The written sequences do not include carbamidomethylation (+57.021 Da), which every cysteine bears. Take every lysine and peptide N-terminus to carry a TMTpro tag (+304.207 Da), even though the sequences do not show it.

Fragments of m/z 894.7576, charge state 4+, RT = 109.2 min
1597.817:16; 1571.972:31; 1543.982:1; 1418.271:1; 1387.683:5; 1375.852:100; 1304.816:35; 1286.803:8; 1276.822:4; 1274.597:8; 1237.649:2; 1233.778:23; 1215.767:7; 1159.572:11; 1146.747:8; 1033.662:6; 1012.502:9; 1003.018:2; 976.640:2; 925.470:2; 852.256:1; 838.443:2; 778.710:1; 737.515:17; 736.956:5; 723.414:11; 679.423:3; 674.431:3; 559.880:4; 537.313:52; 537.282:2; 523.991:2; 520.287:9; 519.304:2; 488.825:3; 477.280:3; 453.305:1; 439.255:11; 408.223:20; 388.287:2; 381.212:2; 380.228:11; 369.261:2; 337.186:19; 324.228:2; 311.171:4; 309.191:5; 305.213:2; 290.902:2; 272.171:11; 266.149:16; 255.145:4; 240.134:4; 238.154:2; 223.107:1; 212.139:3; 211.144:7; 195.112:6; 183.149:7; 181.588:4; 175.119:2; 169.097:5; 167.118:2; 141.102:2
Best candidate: KPAAGLSAAPVPPAAAPLLDFSSDSVPPAPR
Assignment confidence: near certain
Competing matches: none close
Elemental formula: C151[13C]14H265N37[15N]4O46 | Error: +0.1 ppm | Cleavages seen: 21 of 30 | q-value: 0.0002 | From protein: Reticulon-4 (Rtn4, Q99P72) | Location: 59-89 | Protein's organism: Mus musculus
Fragment ions:
141.102: internal PA-CO
167.118: internal PP-CO
169.097: internal PA
175.119: y1
183.149: internal PL-CO
195.112: internal PP
211.144: internal PL
240.134: internal PAA
255.145: y2-NH3
266.149: internal PPA
272.171: y2
305.213: cleaved tag
311.171: internal PAAA
324.228: internal PLL
337.186: internal PPAA
369.261: b1 2+
381.212: internal SVPP
408.223: internal PPAAA
439.255: internal PLLD
453.305: b3 2+
488.825: b4 2+
520.287: y5-NH3
537.313: y5
679.423: b9-H2O 2+
723.414: y7
736.956: b10 2+
737.515: b1
838.443: y8
925.470: y9
976.640: b4
1003.018: y20 2+
1012.502: y10
1033.662: b5
1146.747: b6
1159.572: y11
1215.767: b7-H2O
1233.778: b7
1274.597: y12
1276.822: a8
1286.803: b8-H2O
1304.816: b8
1375.852: b9
1387.683: y13
1543.982: a11
1571.972: b11
1597.817: y15

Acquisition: Origin (species): Mus musculus. Sample details: material: chondrocytes; extract: total protein (unenriched); fraction: 03. Proteolysis: trypsin. The measurements were made on Orbitrap Fusion Lumos.